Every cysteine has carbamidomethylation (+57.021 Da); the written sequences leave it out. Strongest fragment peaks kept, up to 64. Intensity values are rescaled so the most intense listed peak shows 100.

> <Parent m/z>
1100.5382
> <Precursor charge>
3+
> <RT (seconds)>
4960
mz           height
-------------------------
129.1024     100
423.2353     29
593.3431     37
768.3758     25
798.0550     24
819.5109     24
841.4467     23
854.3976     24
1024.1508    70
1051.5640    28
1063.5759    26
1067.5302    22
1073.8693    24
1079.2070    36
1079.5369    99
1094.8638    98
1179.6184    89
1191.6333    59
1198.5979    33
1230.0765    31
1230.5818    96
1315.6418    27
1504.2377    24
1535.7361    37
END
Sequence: KTPSQEGLPLEHM[Oxidation]AGDQCIQEDLLGLTFR
Confidence in the match: 90%
Modified residues: oxidation on M13
Elemental formula: C141H227N39O48S2
Precursor error: -1.0 ppm
Share of listed intensity explained: 60%
Bonds covered: 10 of 28
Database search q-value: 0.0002
Source protein: tRNA (uracil-5-)-methyltransferase homolog A (Trmt2a, Q8BNV1)
Protein positions: 365-393
Organism: Mus musculus
Precursor neutral mass: 3298.593 Da
Order not fixed by the main ion series: K1-T2, P3-L8, P9-L10, E11-A14, G15-D16, Q17-I19, E21-D22, G25-L26, T27-R29
What each peak is:
1079.54 → precursor-CH4SO+++ 13C
1094.86 → precursor-NH3+++
1024.15 → y27+++
1191.63 → y10
593.34 → y5
1535.74 → b14
1079.21 → precursor-CH4SO+++
1230.08 → y21++
423.24 → y3
1051.56 → b10
1063.58 → y9
768.38 → b14++
854.40 → b16++
819.51 → y7
841.45 → b8

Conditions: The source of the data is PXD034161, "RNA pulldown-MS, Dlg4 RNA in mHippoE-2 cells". Source organism: Mus musculus. Protein digestion was performed with trypsin. Instrument for these spectra: Q Exactive HF.